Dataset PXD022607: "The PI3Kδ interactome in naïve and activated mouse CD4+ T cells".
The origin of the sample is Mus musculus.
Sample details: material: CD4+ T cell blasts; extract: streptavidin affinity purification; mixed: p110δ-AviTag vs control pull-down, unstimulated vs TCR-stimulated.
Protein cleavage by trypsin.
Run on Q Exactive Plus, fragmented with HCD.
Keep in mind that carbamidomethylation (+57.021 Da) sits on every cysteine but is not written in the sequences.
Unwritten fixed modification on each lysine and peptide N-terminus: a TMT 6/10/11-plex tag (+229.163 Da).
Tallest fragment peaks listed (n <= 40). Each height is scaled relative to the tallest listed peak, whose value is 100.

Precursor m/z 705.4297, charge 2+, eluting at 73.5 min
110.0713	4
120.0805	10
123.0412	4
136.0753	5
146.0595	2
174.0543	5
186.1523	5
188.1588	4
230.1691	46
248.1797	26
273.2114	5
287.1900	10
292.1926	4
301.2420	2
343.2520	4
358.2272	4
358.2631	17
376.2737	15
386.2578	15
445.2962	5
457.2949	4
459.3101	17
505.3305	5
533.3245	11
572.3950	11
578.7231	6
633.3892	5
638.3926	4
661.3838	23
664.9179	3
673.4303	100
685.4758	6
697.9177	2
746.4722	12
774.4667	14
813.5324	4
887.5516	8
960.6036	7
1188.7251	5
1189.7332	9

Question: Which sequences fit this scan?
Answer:
- GVFQILM[+15.9949]K (near certain, 99%)

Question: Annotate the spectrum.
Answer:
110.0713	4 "?"
120.0805	10 "imm(F)"
123.0412	4 "?"
136.0753	5 "?"
146.0595	2 "?"
174.0543	5 "?"
186.1523	5 "?"
188.1588	4 "?"
230.1691	46 "whole tag"
248.1797	26 "?"
273.2114	5 "?"
287.1900	10 "b1"
292.1926	4 "?"
301.2420	2 "?"
343.2520	4 "?"
358.2272	4 "?"
358.2631	17 "a2"
376.2737	15 "y1"
386.2578	15 "b2"
445.2962	5 "?"
457.2949	4 "?"
459.3101	17 "y2-CH4SO"
505.3305	5 "a3"
533.3245	11 "b3"
572.3950	11 "y3-CH4SO"
578.7231	6 "?"
633.3892	5 "a4"
638.3926	4 "?"
661.3838	23 "b4"
664.9179	3 "?"
673.4303	100 "precursor-CH4SO^2"
685.4758	6 "y4-CH4SO"
697.9177	2 "?"
746.4722	12 "a5"
774.4667	14 "b5"
813.5324	4 "y5-CH4SO"
887.5516	8 "b6"
960.6036	7 "y6-CH4SO"
1188.7251	5 "?"
1189.7332	9 "?"

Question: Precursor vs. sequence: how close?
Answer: Error in ppm: -4.9 (calculated m/z 705.4332).

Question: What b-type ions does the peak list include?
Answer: b1, b2, b3, b4, b5 and b6.